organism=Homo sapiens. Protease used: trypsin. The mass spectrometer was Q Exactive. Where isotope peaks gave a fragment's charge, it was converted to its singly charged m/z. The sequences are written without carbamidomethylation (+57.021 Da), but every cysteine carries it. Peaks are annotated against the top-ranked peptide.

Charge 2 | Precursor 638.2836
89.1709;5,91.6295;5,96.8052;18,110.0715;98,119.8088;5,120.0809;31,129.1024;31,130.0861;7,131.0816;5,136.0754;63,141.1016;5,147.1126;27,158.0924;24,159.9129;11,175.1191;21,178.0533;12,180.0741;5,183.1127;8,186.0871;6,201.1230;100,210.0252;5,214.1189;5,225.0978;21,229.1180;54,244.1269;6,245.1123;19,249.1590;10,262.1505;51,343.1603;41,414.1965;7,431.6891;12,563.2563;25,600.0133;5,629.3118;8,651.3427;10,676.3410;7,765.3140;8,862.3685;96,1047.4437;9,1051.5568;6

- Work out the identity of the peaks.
  a2	201.1230
y7	862.3685
b2	229.1180
y2	262.1505
b3	343.1603
y4	563.2563
y1-NH3	158.0924
y1	175.1191
y7++	431.6891
y9	1047.4437
y6	765.3140
b4	414.1965
int NA	186.0871

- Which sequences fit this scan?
  DLNAPSDWDSR
P(correct): 99%

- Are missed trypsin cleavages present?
  The peptide contains none.